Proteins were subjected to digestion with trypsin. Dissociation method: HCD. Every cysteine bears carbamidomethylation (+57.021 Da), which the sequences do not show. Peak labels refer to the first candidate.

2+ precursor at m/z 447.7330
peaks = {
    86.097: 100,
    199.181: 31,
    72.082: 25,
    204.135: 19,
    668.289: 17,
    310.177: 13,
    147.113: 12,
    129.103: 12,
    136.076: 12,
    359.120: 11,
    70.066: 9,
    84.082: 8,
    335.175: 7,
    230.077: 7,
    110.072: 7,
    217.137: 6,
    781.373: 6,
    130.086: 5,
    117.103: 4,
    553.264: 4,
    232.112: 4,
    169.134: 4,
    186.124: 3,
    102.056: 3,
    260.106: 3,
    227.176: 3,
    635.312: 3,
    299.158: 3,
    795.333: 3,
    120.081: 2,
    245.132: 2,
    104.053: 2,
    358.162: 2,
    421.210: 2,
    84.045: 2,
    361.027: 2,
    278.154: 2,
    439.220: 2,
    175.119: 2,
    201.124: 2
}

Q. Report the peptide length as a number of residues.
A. It has 7 residues.

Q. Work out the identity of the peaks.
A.
86.097,immonium L/I
199.181,a2
668.289,y5
310.177,y2
147.113,y1
129.103,y1-H2O
136.076,immonium Y
359.120,int. DNE
84.082,immonium K-NH3
230.077,int. DN
781.373,y6
130.086,y1-NH3
553.264,y4
102.056,immonium E
227.176,b2
421.210,y3-H2O
84.045,immonium E-H2O
439.220,y3

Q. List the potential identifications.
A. LIDNEYK
Confidence: near certain, 99%